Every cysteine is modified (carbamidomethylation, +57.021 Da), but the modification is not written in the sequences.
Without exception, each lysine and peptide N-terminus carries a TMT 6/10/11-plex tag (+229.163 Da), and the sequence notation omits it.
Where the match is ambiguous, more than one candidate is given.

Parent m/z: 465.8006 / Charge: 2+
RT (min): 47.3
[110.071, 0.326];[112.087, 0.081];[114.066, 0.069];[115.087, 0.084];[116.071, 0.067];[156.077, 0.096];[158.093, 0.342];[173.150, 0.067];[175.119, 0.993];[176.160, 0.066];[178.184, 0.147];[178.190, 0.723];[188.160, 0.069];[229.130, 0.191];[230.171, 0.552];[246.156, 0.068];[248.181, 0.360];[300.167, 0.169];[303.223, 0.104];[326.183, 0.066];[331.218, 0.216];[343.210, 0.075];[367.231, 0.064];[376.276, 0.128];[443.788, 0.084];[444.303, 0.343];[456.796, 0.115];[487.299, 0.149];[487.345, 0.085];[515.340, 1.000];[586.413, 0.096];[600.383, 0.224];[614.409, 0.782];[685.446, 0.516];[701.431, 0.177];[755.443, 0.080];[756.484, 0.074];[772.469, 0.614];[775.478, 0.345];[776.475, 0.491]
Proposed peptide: TLAVAAR (99%)
Matched intensity: 59%
Bond coverage: 6 of 6
Protein: Myosin-14 (MYH14, Q7Z406)
Taxon: Homo sapiens
Measured neutral mass: 929.587 Da
Residues whose order the peaks leave open: none
Annotated peaks:
175.119 → y1
246.156 → y2
487.299 → y5
600.383 → y6
331.218 → b1
444.303 → b2
515.340 → b3
614.409 → b4
685.446 → b5
756.484 → b6
158.093 → y1-17
229.130 → y2-17
300.167 → y3-17
303.223 → a1
487.345 → a3
586.413 → a4
456.796 → precursor-18^2+
112.087 → imm. R-17
230.171 → cleaved tag

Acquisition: Material from Homo sapiens was analysed. The proteins had been digested by trypsin. Spectra were recorded on Q Exactive using HCD fragmentation.